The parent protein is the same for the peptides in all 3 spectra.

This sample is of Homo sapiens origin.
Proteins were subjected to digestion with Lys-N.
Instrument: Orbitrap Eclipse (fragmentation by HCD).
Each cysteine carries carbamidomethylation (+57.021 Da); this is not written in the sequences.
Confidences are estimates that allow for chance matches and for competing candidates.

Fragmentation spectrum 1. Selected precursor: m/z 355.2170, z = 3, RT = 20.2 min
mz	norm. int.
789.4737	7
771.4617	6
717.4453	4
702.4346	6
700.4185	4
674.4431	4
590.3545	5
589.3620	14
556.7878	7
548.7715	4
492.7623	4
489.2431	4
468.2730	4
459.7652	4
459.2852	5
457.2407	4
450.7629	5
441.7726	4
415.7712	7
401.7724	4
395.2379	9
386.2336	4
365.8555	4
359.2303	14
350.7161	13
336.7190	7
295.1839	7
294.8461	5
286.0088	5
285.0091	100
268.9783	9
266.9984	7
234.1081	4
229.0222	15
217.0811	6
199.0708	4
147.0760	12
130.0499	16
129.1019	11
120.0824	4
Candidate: KPVRVHLSQ, 0.99
Marked peaks:
- 130.0499: y(1)-NH3
- 147.0760: y(1)
- 217.0811: y(2)-NH3
- 234.1081: y(2)
- 350.7161: b(6)-NH3++
- 359.2303: b(6)++
- 415.7712: b(7)++
- 459.2852: b(8)++
- 459.7652: y(8)-NH3++
- 468.2730: y(8)++
- 700.4185: b(6)-NH3
- 702.4346: internal PVRVHL
- 717.4453: b(6)

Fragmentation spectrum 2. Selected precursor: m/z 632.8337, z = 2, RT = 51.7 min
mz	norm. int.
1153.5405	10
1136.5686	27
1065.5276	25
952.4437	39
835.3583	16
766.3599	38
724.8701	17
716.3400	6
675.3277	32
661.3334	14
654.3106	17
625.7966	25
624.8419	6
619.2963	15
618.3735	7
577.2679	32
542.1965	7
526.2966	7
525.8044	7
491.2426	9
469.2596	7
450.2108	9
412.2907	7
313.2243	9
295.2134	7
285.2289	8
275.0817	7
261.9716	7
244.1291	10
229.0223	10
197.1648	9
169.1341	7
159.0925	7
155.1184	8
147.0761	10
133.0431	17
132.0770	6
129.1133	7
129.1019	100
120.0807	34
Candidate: KALWFQGRCV, 0.99
Marked peaks:
- 120.0807: imm F
- 129.1133: imm R
- 133.0431: imm C(cam)
- 159.0925: imm W
- 285.2289: a(3)
- 295.2134: b(3)-H2O
- 313.2243: b(3)
- 491.2426: y(4)
- 619.2963: y(5)
- 766.3599: y(6)
- 952.4437: y(7)
- 1065.5276: y(8)
- 1136.5686: y(9)

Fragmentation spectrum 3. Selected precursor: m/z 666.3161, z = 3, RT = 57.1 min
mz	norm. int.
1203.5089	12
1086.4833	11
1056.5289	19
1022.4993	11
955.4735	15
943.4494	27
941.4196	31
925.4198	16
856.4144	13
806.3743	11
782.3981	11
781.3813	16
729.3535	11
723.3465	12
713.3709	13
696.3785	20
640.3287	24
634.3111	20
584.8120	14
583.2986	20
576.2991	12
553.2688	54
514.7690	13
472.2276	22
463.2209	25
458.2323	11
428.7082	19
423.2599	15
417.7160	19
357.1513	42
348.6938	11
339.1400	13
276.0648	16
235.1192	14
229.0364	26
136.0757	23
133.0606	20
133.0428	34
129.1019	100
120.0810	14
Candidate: KGYPHLCSICDLPVHSN, 0.99
Marked peaks:
- 133.0428: imm C(cam)
- 133.0606: y(1)
- 136.0757: imm Y
- 235.1192: internal PH
- 276.0648: internal CD
- 339.1400: y(3)-H2O
- 348.6938: b(6)++
- 357.1513: y(3)
- 428.7082: b(7)++
- 463.2209: b(8)-H2O++
- 472.2276: b(8)++
- 553.2688: y(5)
- 583.2986: b(5)
- 696.3785: b(6)
- 781.3813: y(7)
- 856.4144: b(7)
- 925.4198: b(8)-H2O
- 941.4196: y(8)
- 943.4494: b(8)
- 1056.5289: b(9)

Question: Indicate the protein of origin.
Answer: Matrin-3 (MATR3, P43243).

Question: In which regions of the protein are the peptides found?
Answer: KGYPHLCSICDLPVHSN (287-303), KPVRVHLSQ (464-472), KALWFQGRCV (555-564).

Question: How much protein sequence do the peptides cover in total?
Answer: Coverage: 36 of 847 residues, 4%.